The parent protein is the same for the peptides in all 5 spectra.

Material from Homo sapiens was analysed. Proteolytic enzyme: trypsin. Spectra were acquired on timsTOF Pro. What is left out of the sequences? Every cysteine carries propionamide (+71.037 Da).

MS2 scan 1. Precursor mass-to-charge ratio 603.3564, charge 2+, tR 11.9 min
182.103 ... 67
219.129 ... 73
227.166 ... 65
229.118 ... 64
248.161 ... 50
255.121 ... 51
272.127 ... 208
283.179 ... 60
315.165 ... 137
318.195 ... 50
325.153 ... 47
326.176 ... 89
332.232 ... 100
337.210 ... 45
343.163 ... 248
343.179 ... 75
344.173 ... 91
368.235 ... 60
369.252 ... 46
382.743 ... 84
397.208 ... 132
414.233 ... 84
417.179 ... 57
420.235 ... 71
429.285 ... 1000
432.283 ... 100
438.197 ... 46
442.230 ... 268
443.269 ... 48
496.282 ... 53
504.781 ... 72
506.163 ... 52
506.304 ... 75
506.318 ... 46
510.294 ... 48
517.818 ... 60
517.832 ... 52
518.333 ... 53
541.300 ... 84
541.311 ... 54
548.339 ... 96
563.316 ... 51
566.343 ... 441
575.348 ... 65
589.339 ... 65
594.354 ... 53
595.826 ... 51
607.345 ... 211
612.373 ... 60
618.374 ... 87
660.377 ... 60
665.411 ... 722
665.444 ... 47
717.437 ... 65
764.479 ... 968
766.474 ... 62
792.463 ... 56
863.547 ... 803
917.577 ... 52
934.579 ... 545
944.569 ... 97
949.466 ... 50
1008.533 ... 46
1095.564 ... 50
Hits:
1. GDVAVVVHPGKK (prob. 99%)
Annotated peaks: b3 at 272.127; int PGK at 283.179; a4 at 315.165; b4-H2O at 325.153; y3 at 332.232; b4 at 343.163; int VAVV at 369.252; y7^2 at 382.743; a5 at 414.233; int HPGK at 420.235; y4 at 429.285; y8^2 at 432.283; b5 at 442.230; b6 at 541.300; y5 at 566.343; prec-H2O^2 at 594.354; y6 at 665.411; y7 at 764.479; y8 at 863.547; y9 at 934.579

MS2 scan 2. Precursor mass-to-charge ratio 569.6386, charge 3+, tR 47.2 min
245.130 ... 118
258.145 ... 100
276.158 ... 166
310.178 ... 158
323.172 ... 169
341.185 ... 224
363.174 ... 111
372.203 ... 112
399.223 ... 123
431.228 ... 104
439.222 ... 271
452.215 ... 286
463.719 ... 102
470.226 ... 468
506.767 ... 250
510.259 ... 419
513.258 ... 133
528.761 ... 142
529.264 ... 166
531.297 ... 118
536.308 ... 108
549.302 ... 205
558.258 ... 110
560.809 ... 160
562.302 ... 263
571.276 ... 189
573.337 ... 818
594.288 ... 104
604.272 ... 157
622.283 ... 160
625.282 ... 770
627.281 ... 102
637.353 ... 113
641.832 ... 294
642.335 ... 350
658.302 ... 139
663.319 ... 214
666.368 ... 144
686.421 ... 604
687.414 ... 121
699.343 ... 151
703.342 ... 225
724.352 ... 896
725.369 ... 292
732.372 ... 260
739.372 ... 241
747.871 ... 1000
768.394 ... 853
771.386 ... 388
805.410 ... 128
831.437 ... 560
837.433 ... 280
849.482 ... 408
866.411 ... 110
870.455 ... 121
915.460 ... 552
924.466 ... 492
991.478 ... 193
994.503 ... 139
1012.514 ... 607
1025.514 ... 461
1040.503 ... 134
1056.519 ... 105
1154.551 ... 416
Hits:
1. VLPDKETSLVDAYEK (prob. 99%)
Annotated peaks: y2-H2O at 258.145; y2 at 276.158; int LVDA at 399.223; y3 at 439.222; int PDKE at 470.226; y4 at 510.259; y9^2 at 513.258; b5-NH3 at 536.308; int PDKET at 571.276; y5 at 625.282; y11^2 at 641.832; y11^2+i at 642.335; int PDKETS at 658.302; y12^2 at 699.343; y6 at 724.352; y13^2 at 747.871; y7 at 837.433; b8 at 870.455; y8 at 924.466; y9 at 1025.514; y10 at 1154.551

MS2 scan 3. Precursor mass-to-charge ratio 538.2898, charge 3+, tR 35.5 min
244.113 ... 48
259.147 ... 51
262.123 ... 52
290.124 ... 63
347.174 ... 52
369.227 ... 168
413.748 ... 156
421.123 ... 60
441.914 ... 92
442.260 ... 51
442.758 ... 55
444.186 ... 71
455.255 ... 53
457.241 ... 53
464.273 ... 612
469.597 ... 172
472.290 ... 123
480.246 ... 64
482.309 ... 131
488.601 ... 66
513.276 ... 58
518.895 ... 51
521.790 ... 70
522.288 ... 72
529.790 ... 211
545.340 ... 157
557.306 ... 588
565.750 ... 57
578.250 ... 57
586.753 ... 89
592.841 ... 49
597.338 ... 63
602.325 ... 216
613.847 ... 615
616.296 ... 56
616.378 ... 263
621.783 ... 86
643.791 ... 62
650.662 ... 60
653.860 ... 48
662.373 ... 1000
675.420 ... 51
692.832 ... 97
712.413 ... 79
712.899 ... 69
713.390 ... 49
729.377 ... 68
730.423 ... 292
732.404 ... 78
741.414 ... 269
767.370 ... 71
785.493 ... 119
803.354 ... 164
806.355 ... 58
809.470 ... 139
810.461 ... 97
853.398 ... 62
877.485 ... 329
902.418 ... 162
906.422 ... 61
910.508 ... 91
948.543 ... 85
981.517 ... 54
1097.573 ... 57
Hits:
1. MGTPLADTPTRPVTR (prob. 99%)
Annotated peaks: a3 at 262.123; y7^2 at 413.748; y8^2 at 464.273; y4 at 472.290; y9-NH3^2 at 513.276; y9^2 at 521.790; y9^2+i at 522.288; y10^2 at 557.306; y11^2 at 613.847; y12-NH3^2 at 653.860; y12^2 at 662.373; y6-NH3 at 712.413; y13^2 at 712.899; y14-H2O^2 at 732.404; y14^2 at 741.414; y7-NH3 at 809.470; y8-NH3 at 910.508

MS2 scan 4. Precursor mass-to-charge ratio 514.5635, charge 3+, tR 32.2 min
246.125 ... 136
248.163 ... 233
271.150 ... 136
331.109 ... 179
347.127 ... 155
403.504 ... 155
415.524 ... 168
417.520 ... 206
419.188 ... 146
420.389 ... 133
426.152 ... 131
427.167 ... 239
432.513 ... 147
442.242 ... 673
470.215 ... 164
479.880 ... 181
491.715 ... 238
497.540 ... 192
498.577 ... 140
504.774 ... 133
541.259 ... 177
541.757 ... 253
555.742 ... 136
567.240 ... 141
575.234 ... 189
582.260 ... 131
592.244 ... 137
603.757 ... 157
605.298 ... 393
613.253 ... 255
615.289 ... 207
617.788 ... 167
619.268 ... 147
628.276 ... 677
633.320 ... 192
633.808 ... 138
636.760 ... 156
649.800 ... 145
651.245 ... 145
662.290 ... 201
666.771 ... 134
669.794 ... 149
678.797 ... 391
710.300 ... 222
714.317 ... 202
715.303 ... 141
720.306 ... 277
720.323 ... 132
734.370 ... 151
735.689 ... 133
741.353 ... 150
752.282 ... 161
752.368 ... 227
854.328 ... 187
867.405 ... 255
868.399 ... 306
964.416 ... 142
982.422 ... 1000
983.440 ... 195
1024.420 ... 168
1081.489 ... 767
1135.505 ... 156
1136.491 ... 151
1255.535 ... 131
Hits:
1. NATCVDDFYHGTK (prob. 99%)
Annotated peaks: y2 at 248.163; y4 at 442.242; y8^2 at 491.715; y9^2 at 541.259; y5 at 605.298; y10-H2O^2 at 619.268; y10^2 at 628.276; y11-H2O^2 at 669.794; y11^2 at 678.797; y12^2 at 714.317; y6-H2O at 734.370; y6 at 752.368; y7 at 867.405; y8-H2O at 964.416; y8 at 982.422; y9 at 1081.489; y10 at 1255.535

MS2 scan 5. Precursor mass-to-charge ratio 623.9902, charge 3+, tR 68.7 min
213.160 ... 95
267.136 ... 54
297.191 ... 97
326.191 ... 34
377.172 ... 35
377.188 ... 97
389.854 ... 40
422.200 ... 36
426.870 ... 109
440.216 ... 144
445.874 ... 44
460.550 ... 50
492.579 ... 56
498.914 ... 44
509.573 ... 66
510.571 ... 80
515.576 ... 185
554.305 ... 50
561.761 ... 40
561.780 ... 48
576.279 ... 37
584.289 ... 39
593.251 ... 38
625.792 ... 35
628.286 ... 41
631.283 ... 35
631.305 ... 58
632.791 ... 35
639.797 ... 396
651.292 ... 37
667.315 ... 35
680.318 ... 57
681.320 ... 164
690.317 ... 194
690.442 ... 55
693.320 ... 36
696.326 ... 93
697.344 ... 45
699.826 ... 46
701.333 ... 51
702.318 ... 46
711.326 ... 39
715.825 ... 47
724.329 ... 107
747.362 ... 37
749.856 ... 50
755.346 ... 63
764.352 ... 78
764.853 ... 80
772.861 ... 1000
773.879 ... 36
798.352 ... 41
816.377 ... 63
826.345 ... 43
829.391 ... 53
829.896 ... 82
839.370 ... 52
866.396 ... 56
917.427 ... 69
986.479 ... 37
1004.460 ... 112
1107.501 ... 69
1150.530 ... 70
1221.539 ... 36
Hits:
1. LVIPGGIDTSTHFHQTF (prob. 99%)
Annotated peaks: b2 at 213.160; y2 at 267.136; y3-H2O at 377.188; int PGGID at 440.216; y14^3 at 515.576; y11^2 at 667.315; y13-NH3^2 at 715.825; y13^2 at 724.329; y14-NH3^2 at 764.352; y14-NH3^2+i at 764.853; y14^2 at 772.861; y6 at 816.377; y15^2 at 829.391; y15^2+i at 829.896; y7 at 917.427; y8 at 1004.460

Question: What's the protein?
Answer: Dihydropyrimidinase-related protein 5 (DPYSL5, Q9BPU6).

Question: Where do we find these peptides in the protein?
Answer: LVIPGGIDTSTHFHQTF (57-73), NATCVDDFYHGTK (75-87), VLPDKETSLVDAYEK (101-115), GDVAVVVHPGKK (494-505), MGTPLADTPTRPVTR (507-521).

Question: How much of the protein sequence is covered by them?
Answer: That is 72 of 564 residues, so 13%.